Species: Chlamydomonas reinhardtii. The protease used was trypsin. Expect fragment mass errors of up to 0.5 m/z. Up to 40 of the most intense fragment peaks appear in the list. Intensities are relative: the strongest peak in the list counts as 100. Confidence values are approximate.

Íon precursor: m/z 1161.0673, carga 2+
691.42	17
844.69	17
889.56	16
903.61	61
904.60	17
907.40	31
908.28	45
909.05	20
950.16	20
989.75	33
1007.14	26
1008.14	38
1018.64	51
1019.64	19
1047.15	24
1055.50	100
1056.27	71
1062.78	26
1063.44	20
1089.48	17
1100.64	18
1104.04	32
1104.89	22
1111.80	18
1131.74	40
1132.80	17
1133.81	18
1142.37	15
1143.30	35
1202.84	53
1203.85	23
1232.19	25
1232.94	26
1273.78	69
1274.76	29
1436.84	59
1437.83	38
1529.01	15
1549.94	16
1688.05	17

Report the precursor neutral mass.
2320.120 Da [(m/z − 1.00728) × 2].

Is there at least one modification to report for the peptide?
Modified: yes (carbamidomethylation on C16).

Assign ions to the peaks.
691.42 [y5] | 889.56 [y15++] | 903.61 [y7] | 904.60 [y7 M+1] | 989.75 [y17++] | 1018.64 [y8] | 1019.64 [y8 M+1] | 1047.15 [y18++] | 1111.80 [y19++] | 1131.74 [y9] | 1132.80 [y9 M+1] | 1202.84 [y10] | 1203.85 [y10 M+1] | 1273.78 [y11] | 1274.76 [y11 M+1] | 1436.84 [y12] | 1437.83 [y12 M+1] | 1549.94 [y13]

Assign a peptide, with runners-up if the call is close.
1. VEDAENNLYAAIDLVC(cam)DKIR | near certain, 99%

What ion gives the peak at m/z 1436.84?
m/z 1436.84 is identified as y12, representing the last 12 residues (YAAIDLVCDKIR), charge 1+.

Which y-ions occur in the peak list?
y5, y7, y8, y9, y10, y11, y12, y13, y15, y17, y18 and y19.

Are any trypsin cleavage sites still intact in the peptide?
1, C-terminal to K18.